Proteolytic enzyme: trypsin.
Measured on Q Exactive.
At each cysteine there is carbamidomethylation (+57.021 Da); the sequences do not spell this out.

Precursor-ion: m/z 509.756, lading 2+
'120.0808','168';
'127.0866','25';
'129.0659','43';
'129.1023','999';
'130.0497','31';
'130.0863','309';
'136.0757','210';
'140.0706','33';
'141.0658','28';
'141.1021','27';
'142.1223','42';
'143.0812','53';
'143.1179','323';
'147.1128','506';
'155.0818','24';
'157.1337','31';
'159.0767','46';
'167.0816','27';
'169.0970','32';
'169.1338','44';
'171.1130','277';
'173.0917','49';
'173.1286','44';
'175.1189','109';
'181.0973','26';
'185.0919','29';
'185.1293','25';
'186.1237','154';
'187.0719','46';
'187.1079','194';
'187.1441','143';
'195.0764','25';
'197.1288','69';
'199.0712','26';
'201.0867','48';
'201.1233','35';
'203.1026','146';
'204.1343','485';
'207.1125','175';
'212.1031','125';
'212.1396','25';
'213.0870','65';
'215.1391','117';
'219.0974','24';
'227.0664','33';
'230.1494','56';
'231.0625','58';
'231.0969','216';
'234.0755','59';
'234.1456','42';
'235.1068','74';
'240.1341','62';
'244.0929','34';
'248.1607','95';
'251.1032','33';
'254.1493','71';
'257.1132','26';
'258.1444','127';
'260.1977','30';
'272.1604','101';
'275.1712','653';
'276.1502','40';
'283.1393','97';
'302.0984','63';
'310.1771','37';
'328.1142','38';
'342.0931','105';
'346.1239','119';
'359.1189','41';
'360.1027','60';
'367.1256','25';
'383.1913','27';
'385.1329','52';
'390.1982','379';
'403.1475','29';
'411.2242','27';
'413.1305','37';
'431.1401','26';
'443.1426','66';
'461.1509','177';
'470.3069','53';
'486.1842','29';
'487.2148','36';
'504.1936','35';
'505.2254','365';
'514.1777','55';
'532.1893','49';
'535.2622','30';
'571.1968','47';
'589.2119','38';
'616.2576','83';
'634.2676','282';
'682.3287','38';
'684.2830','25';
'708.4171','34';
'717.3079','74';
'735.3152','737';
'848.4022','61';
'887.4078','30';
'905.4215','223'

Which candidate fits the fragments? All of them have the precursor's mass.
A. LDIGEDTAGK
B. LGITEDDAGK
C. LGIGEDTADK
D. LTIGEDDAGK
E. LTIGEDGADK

LGITEDDAGK, option B.

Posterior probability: 99%
Fragment assignments: 129.07 -> AG internal, 129.10 -> y1-H2O, 130.09 -> y1-NH3, 143.12 -> a2, 147.11 -> y1, 159.08 -> DA-CO internal, 171.11 -> b2, 186.12 -> y2-H2O, 187.07 -> DA internal, 187.11 -> y2-NH3, 187.14 -> IT-CO internal, 197.13 -> IT-H2O internal, 203.10 -> TE-CO internal, 204.13 -> y2, 213.09 -> TE-H2O internal, 215.14 -> IT internal, 231.06 -> DD internal, 231.10 -> TE internal, 244.09 -> DAG internal, 254.15 -> GIT-H2O internal, 258.14 -> y3-NH3, 272.16 -> GIT internal, 275.17 -> y3, 302.10 -> DDA internal, 328.11 -> TED-H2O internal, 342.09 -> EDD-H2O internal, 346.12 -> TED internal, 359.12 -> DDAG internal, 360.10 -> EDD internal, 390.20 -> y4, 431.14 -> EDDA internal, 461.15 -> TEDD internal, 487.21 -> y5-H2O, 505.23 -> y5, 616.26 -> y6-H2O, 634.27 -> y6, 717.31 -> y7-H2O, 735.32 -> y7, 848.40 -> y8, 887.41 -> y9-H2O, 905.42 -> y9